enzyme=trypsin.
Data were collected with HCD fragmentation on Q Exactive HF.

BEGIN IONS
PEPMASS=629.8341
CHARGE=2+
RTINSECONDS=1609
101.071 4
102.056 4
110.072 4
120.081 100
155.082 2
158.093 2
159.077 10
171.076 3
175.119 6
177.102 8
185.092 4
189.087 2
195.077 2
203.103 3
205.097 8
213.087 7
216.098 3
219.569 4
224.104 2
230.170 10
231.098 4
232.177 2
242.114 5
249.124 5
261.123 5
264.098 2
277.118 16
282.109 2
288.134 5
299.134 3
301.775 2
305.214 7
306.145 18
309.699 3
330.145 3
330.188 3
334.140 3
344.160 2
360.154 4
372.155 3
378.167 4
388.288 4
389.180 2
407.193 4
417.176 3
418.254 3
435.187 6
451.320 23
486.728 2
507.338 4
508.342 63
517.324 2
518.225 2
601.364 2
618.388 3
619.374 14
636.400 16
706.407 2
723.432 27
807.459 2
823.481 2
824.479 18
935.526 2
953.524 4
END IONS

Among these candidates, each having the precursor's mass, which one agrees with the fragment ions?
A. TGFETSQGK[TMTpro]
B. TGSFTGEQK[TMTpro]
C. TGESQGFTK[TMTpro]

The answer is A. How many b and y ions match? 9 for A, 2 for B and 2 for C.

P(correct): 0.99
Fragment annotation: y1+ = 451.320, y2+ = 508.342, y3+ = 636.400, y4+ = 723.432, y5+ = 824.479, y6+ = 953.524, b2+ = 159.077, b3+ = 306.145, b4+ = 435.187, y3-H2O+ = 618.388, y3-NH3+ = 619.374, y4-NH3+ = 706.407, y5-NH3+ = 807.459, b3-H2O+ = 288.134, b4-H2O+ = 417.176, b5-H2O+ = 518.225, a4+ = 407.193, int(TS-H2O) = 171.076, int(GF-CO) = 177.102, int(TS) = 189.087, int(ET-CO) = 203.103, int(GF) = 205.097, int(ET-H2O) = 213.087, int(SQ) = 216.098, int(ET) = 231.098, int(FE-CO) = 249.124, int(FE) = 277.118, int(GFE) = 334.140, int(FET-H2O) = 360.154, int(FET) = 378.167, immonium Q = 101.071, immonium E = 102.056, immonium F = 120.081, whole tag = 305.214